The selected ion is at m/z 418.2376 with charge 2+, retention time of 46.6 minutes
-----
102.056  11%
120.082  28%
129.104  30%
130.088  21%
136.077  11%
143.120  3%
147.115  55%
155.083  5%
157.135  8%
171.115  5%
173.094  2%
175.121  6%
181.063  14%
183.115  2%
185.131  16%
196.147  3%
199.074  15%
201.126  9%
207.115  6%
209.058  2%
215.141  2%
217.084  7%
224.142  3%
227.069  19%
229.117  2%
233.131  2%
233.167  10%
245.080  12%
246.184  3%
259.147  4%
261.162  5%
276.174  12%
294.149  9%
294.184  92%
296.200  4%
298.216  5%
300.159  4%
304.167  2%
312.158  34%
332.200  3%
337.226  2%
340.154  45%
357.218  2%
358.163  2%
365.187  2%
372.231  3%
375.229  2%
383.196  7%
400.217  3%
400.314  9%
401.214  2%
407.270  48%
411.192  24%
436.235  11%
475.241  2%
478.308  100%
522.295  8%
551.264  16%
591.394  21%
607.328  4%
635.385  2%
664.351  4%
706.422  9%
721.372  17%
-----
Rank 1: EDIALFK (confidence 0.99)
Modified residues: none
Theoretical neutral mass: 834.4487 Da
Mass error: +14.3 ppm
Matched intensity: 71%
Cleavages seen: 6 of 6
Protein match: 6-phospho-beta-glucosidase (KII88_03065, A0AB35FY45)
Protein positions: 72-78
Organism: Leuconostoc gelidum
Assignments: y(1) = 147.115, y(2) = 294.184, y(3) = 407.270, y(4) = 478.308, y(5) = 591.394, y(5)^2 = 296.200, y(6) = 706.422, b(2) = 245.080, b(3) = 358.163, y(1)-18 = 129.104, y(1)-17 = 130.088, y(2)-18 = 276.174, b(2)-18 = 227.069, b(3)-18 = 340.154, b(4)-18 = 411.192, a(1) = 102.056, a(2) = 217.084, int. IA-28 = 157.135, int. IA = 185.131, int. LF-28 = 233.167, int. LF = 261.162, int. IAL = 298.216, int. DIA = 300.159, int. ALF = 332.200, immonium F = 120.082

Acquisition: The sample: material: bacterial cells; medium: meat simulation medium; time: exponential growth phase. The protease used was trypsin. How were the spectra acquired? On Q Exactive HF-X, using HCD.